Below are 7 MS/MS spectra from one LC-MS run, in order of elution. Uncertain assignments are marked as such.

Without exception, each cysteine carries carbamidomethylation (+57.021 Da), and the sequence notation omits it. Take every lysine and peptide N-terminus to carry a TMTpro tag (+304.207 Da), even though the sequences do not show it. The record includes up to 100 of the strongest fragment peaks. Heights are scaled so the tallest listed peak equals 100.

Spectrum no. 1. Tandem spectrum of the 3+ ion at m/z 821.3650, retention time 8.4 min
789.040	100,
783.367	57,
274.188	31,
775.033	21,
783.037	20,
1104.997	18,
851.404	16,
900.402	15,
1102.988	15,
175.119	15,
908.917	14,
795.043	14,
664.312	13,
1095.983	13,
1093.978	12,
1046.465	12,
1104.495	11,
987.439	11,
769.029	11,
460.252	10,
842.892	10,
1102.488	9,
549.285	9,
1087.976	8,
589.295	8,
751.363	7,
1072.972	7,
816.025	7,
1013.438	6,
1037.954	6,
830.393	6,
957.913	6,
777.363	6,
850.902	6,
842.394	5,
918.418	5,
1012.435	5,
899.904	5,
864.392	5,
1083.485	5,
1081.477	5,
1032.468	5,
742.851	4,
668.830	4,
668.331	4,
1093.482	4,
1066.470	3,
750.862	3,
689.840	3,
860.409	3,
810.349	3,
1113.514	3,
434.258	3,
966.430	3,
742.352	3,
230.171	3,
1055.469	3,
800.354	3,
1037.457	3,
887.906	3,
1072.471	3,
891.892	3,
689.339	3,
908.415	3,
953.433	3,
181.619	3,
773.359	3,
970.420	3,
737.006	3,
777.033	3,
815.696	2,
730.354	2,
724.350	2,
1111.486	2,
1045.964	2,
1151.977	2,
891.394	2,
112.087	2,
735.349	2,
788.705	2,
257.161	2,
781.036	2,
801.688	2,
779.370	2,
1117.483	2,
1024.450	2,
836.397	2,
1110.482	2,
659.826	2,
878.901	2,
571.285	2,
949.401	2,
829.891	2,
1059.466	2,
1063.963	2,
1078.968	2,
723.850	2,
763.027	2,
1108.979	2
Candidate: EDDAESGGRRS[Phospho]EAEEGEVR 0.90; else EDDAES[Phospho]GGRRSEAEEGEVR 0.05
These differ only in where the modification sits.
Monoisotopic mass: 2461.0679 Da
Protein: Band 4.1-like protein 1 (Epb41l1, Q9Z2H5)
Organism: Mus musculus
Identified fragments for the leading candidate:
112.09 → imm(R-NH3)
175.12 → y1
257.16 → y2-NH3
274.19 → y2
434.26 → b1
460.25 → y4
549.29 → b2
571.29 → y5-H2O
589.30 → y5
664.31 → b3
689.34 → b10++
689.84 → b10++ isotope
723.85 → b11-H3PO4++
724.35 → b11-H3PO4++ isotope
735.35 → b4
750.86 → y14-H3PO4++
788.71 → parent-H3PO4+++
815.70 → parent-NH3+++
816.03 → parent-NH3+++ isotope
836.40 → a5
850.90 → y16-H3PO4++
864.39 → b5
900.40 → y8-H2O
908.42 → y17-H3PO4++
918.42 → y8
987.44 → y9-H3PO4
1045.96 → b17-H3PO4++

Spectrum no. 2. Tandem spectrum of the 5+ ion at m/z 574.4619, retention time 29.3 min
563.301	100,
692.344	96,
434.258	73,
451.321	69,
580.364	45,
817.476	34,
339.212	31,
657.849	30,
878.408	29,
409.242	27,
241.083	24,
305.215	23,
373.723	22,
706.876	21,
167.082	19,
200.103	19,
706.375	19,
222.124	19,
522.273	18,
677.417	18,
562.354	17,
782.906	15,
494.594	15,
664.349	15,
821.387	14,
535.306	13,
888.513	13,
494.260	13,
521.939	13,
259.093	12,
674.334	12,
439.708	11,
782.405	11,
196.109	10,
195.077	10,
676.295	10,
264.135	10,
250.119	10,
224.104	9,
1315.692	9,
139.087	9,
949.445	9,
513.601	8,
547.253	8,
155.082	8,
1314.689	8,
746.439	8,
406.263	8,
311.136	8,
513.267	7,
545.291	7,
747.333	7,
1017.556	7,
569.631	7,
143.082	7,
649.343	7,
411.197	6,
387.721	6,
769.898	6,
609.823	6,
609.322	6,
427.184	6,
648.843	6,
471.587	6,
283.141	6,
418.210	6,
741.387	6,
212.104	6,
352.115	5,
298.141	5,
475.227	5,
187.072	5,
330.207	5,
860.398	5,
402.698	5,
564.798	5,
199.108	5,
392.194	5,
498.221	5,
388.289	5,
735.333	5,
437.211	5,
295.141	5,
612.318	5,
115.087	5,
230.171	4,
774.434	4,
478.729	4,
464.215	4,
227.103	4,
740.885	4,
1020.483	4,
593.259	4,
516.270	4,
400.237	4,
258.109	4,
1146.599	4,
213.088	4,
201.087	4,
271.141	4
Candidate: EEEEGAAATS[Phospho]PPAEEAAS[Phospho]PEK 0.90; else EEEEGAAAT[Phospho]SPPAEEAAS[Phospho]PEK 0.10
These differ only in where the modification sits.
Monoisotopic mass: 2867.2648 Da
Protein: Neurofilament heavy polypeptide (Nefh, P19246)
Organism: Mus musculus
Identified fragments for the leading candidate:
115.09 → internal AA-CO
143.08 → internal AA
187.07 → internal EG
199.11 → internal PE-CO
200.10 → internal GAA
201.09 → internal AE
227.10 → internal PE
241.08 → internal EE-H2O
258.11 → internal EGA
259.09 → internal EE
271.14 → internal GAAA
298.14 → internal PAE
305.22 → intact tag
330.21 → y3-H2O++
339.21 → y3++
373.72 → y4-H3PO4++
406.26 → a1
409.24 → y5-H3PO4++
427.18 → internal PAEE
434.26 → b1
451.32 → y1
498.22 → internal PAEEA
535.31 → a2
545.29 → b2-H2O
562.35 → y2-H2O
563.30 → b2
580.36 → y2
609.32 → y9-H3PO4++
609.82 → y9-H3PO4++ isotope
657.85 → y10-H3PO4++
664.35 → a3
674.33 → b3-H2O
677.42 → y3
692.34 → b3
706.38 → y11-H3PO4++
706.88 → y11-H3PO4++ isotope
746.44 → y4-H3PO4
817.48 → y5-H3PO4
821.39 → b4
860.40 → b5-H2O
878.41 → b5
888.51 → y6-H3PO4
949.45 → b6
1017.56 → y7-H3PO4
1020.48 → b7
1146.60 → y8-H3PO4
1314.69 → y10-H3PO4
1315.69 → y10-H3PO4 isotope

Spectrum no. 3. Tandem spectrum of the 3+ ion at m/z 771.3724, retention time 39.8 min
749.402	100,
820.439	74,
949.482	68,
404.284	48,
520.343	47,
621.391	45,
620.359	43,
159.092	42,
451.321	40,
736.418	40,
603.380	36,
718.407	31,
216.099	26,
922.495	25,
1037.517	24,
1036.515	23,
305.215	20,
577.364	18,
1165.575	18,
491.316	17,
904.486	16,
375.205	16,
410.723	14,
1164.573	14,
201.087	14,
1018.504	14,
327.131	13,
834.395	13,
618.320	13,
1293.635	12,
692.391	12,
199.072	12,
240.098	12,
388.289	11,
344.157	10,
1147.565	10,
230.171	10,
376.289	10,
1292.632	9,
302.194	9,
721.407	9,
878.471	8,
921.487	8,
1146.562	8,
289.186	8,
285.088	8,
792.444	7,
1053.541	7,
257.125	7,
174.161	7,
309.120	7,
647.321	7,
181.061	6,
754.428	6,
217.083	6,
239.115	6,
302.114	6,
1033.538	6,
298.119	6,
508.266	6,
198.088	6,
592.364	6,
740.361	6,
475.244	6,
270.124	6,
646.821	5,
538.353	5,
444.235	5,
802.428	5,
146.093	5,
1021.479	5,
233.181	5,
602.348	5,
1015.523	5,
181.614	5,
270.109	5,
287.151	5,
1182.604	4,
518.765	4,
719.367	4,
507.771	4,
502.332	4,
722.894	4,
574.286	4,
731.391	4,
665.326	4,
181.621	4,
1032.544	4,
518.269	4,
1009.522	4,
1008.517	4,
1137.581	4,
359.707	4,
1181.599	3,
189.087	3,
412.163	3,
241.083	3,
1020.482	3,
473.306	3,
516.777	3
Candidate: VSEEAESQQWDTS[Phospho]K 0.98
Monoisotopic mass: 2311.0866 Da
Protein: Spectrin beta chain, non-erythrocytic 1 (Sptbn1, Q62261)
Organism: Mus musculus
Identified fragments:
159.09 → imm(W)
189.09 → internal SE-CO
198.09 → internal SQ-H2O
199.07 → internal SE-H2O
201.09 → internal EA
216.10 → internal SQ
217.08 → internal SE
257.13 → internal QQ
302.11 → internal WD
305.22 → intact tag
344.16 → internal SQQ
376.29 → a1
404.28 → b1
451.32 → y1
473.31 → b2-H2O
491.32 → b2
520.34 → y2-H3PO4
592.36 → a3
602.35 → b3-H2O
618.32 → y2
620.36 → b3
621.39 → y3-H3PO4
719.37 → y3
721.41 → a4
731.39 → b4-H2O
736.42 → y4-H3PO4
749.40 → b4
792.44 → a5
802.43 → b5-H2O
820.44 → b5
834.40 → y4
921.49 → a6
922.50 → y5-H3PO4
949.48 → b6
1008.52 → a7
1009.52 → a7 isotope
1018.50 → b7-H2O
1020.48 → y5
1036.52 → b7
1037.52 → b7 isotope
1146.56 → b8-H2O
1147.57 → b8-H2O isotope
1164.57 → b8
1165.58 → b8 isotope
1292.63 → b9
1293.64 → b9 isotope

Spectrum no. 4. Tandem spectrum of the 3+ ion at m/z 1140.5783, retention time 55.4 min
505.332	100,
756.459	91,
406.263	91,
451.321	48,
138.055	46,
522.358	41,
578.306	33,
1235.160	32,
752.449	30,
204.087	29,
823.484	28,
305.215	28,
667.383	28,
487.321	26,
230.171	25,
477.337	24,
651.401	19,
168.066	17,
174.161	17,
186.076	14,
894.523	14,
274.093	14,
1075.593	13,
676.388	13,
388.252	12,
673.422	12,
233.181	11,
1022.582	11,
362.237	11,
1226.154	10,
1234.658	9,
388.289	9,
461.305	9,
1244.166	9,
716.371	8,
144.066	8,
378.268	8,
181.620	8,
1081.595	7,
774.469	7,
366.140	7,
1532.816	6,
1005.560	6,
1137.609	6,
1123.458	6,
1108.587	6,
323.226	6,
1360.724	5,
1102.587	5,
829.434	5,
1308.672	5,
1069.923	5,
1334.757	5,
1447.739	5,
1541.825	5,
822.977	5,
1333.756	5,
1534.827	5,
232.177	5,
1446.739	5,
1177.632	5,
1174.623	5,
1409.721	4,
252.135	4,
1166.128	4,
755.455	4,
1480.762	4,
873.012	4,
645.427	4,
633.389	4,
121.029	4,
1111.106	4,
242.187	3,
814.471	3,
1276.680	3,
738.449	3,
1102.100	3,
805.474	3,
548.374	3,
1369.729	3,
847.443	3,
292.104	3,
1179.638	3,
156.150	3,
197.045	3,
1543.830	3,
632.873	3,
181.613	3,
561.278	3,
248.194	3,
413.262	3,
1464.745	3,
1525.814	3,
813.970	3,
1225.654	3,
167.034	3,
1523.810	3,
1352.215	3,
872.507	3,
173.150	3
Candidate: TVPAT[Phospho]PPRTGS[Phospho]PLTVATGNDQAATEAK 0.60; else TVPATPPRT[Phospho]GS[Phospho]PLTVATGNDQAATEAK 0.15; else TVPAT[Phospho]PPRTGSPLT[Phospho]VATGNDQAATEAK 0.10; else TVPATPPRTGS[Phospho]PLT[Phospho]VATGNDQAATEAK 0.05
These differ only in where the modification sits.
Protein: SH3-containing GRB2-like protein 3-interacting protein 1 (Sgip1, Q8VD37)
Organism: Mus musculus
Identified fragments for the leading candidate:
305.22 → intact tag
378.27 → a1
406.26 → b1
451.32 → y1
477.34 → a2
487.32 → b2-H2O
505.33 → b2
522.36 → y2
632.87 → b10-H3PO4++
633.39 → y3-H2O
645.43 → a4
651.40 → y3
673.42 → b4
716.37 → b11-H3PO4++
752.45 → y4
756.46 → b5-H3PO4
805.47 → y5-H2O
823.48 → y5
894.52 → y6
1005.56 → y7-NH3
1022.58 → y7
1137.61 → y8
1234.66 → y22-H3PO4++
1308.67 → y10
1409.72 → y11
1480.76 → y12

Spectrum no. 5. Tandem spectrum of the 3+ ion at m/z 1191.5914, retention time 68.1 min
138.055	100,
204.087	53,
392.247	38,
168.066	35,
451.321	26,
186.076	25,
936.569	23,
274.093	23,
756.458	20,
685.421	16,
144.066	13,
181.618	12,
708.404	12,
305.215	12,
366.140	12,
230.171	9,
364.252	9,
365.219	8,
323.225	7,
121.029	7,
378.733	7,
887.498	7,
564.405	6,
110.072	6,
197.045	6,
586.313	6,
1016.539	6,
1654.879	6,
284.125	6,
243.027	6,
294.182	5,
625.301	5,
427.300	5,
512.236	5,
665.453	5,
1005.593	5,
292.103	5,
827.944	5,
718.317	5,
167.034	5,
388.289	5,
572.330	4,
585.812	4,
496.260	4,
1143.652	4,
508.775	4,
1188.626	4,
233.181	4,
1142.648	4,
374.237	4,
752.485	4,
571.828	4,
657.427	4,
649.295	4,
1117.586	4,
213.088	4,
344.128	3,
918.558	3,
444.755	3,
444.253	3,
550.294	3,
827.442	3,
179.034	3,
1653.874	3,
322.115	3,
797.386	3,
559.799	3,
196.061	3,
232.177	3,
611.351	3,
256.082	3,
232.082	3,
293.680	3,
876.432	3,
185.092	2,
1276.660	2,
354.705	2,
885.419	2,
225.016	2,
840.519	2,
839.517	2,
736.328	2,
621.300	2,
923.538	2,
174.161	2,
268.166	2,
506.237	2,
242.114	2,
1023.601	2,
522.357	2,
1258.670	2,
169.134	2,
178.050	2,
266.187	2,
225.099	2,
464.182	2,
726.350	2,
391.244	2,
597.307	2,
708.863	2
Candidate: SPPVAMETASTGM[Oxidation]AAVPDALDHS[Phospho]PSSTLK 0.99
Monoisotopic mass: 3571.7436 Da
Protein: Reticulon-1 (Rtn1, Q8K0T0)
Organism: Mus musculus
Identified fragments:
110.07 → imm(H)
268.17 → internal PVA
284.13 → internal PDA
294.18 → internal PPV
305.22 → intact tag
364.25 → a1
365.22 → internal PPVA
392.25 → b1
451.32 → y1
496.26 → internal PPVAM
512.24 → internal PDALD
564.41 → y2
571.83 → y8-H3PO4++
572.33 → y8-H3PO4++ isotope
625.30 → internal PPVAME
649.30 → internal PDALDH
657.43 → a4
665.45 → y3
685.42 → b4
752.49 → y4
756.46 → b5
827.44 → y13-H3PO4++
827.94 → y13-H3PO4++ isotope
839.52 → y5
840.52 → y5 isotope
876.43 → y13++
887.50 → b6
918.56 → y6-H2O
936.57 → y6
1005.59 → y7-H3PO4
1016.54 → b7
1117.59 → b8
1142.65 → y8-H3PO4
1143.65 → y8-H3PO4 isotope
1188.63 → b9
1653.87 → y13-H3PO4
1654.88 → y13-H3PO4 isotope

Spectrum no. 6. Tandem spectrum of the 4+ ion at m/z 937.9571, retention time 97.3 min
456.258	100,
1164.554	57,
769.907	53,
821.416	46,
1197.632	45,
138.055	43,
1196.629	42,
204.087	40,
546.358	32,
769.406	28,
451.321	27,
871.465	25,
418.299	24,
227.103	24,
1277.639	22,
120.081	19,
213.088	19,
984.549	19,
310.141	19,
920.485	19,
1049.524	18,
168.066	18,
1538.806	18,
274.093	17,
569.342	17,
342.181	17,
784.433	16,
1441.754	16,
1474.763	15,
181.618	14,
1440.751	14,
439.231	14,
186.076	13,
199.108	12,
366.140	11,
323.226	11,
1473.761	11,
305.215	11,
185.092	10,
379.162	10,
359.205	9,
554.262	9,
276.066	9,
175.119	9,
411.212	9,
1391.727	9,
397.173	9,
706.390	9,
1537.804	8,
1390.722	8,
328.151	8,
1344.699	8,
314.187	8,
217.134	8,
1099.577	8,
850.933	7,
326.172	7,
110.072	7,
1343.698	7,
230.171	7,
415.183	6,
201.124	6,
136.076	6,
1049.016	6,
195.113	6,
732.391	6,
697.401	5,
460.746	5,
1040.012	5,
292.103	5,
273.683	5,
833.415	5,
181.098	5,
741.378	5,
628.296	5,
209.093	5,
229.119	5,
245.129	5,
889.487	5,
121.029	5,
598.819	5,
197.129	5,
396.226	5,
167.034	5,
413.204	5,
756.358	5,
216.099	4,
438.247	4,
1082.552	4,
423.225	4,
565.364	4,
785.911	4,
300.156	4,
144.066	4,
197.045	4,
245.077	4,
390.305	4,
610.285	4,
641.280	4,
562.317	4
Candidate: LQCDVEDIIT[Phospho]PEPETSPPFPDLSSQLPPSR 0.70; else LQCDVEDIITPEPETS[Phospho]PPFPDLSSQLPPSR 0.25
These differ only in where the modification sits.
Protein: Syntaxin-binding protein 5-like (Stxbp5l, Q5DQR4)
Organism: Mus musculus
Identified fragments for the leading candidate:
120.08 → imm(F)
175.12 → y1
185.09 → internal SP
195.11 → internal PP
199.11 → internal PE-CO
201.12 → internal LS
209.09 → internal PE-H2O
213.09 → internal PD
216.10 → internal SQ
217.13 → internal PF-CO
227.10 → internal PE
229.12 → internal VE
245.08 → internal ED
245.13 → internal PF
276.07 → internal CD
305.22 → intact tag
310.14 → internal PET-H2O
326.17 → internal PDL
328.15 → internal PET
342.18 → y3-NH3
359.21 → y3
390.31 → a1
413.20 → internal PDLS
415.18 → internal PETS
418.30 → b1
438.25 → y4-H2O
439.23 → y4-NH3
456.26 → y4
546.36 → b2
554.26 → internal PPFPD
569.34 → y5
598.82 → y11++
628.30 → internal PDLSSQ
641.28 → internal PEPETS
697.40 → y6
706.39 → b3
769.41 → y14++
784.43 → y7
821.42 → b4
871.47 → y8
920.49 → b5
984.55 → y9
1049.52 → b6
1082.55 → y10-NH3
1099.58 → y10
1164.55 → b7
1196.63 → y11
1197.63 → y11 isotope
1277.64 → b8
1343.70 → y12
1344.70 → y12 isotope
1390.72 → b9
1391.73 → b9 isotope
1440.75 → y13
1441.75 → y13 isotope
1473.76 → b10-H3PO4
1474.76 → b10-H3PO4 isotope
1537.80 → y14

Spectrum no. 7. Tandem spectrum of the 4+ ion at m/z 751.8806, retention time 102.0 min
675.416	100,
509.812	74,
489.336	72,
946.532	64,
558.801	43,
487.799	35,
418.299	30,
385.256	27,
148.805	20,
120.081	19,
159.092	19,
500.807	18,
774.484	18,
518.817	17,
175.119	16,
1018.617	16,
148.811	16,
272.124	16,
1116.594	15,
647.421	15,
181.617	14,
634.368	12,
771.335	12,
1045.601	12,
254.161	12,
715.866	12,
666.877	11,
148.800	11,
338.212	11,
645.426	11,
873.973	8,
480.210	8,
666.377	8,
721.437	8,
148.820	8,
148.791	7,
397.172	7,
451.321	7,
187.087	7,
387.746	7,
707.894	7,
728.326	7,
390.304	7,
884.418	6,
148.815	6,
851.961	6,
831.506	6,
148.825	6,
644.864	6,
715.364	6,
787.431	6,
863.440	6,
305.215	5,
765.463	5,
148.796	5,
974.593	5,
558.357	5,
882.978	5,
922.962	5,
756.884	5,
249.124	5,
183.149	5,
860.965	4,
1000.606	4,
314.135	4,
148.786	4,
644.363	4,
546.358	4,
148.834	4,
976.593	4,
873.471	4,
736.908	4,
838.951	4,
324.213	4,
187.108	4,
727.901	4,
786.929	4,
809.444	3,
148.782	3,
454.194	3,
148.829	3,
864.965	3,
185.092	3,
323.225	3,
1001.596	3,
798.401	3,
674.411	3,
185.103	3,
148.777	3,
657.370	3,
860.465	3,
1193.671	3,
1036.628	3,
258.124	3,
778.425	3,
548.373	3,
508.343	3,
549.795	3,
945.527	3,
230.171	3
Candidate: LAWVGDVFTTT[Phospho]PTDPRPLTS[Phospho]PLR 0.85; else LAWVGDVFTTT[Phospho]PTDPRPLT[Phospho]SPLR 0.05
These differ only in where the modification sits.
Monoisotopic mass: 3003.4833 Da
Protein: Protein PRRC2A (Prrc2a, Q7TSC1)
Organism: Mus musculus
Identified fragments for the leading candidate:
120.08 → imm(F)
159.09 → imm(W)
175.12 → y1
249.12 → internal FT
254.16 → internal PR
258.12 → internal AW
272.12 → internal VGD
305.22 → intact tag
314.14 → internal PTD
385.26 → y3
390.30 → a1
418.30 → b1
489.34 → b2
509.81 → y9-H3PO4++
549.80 → y9-H2O++
558.80 → y9++
647.42 → a3
666.38 → y12-H3PO4++
666.88 → y12-H3PO4++ isotope
675.42 → b3
715.36 → y12++
756.88 → y13-H3PO4++
765.46 → y7-H3PO4
774.48 → b4
831.51 → b5
863.44 → y7
946.53 → b6
1018.62 → y9-H3PO4
1045.60 → b7
1116.59 → y9

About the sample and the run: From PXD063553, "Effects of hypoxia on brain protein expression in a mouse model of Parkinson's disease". The sample comes from Mus musculus. The study tests whether chronic continuous hypoxia (11% oxygen) prevents neurodegeneration in a mouse Parkinson's disease model made by intrastriatal injection of alpha-synuclein preformed fibrils, with alpha-synuclein monomer as the control. Substantia nigra proteomes and phosphoproteomes from four groups (monomer or fibril injection, each under normoxia or hypoxia) were quantified by TMTpro multiplexing. Sample details: strain: C57BL/6J; material: substantia nigra; extract: phosphopeptide enrichment (Fe-NTA); method: TMTpro multiplex, Orbitrap LC-MS/MS; mixed conditions: alpha-synuclein monomer or preformed fibril injection, normoxia (21% oxygen) or hypoxia (11% oxygen). The proteins underwent trypsin digestion. Fragmented using HCD.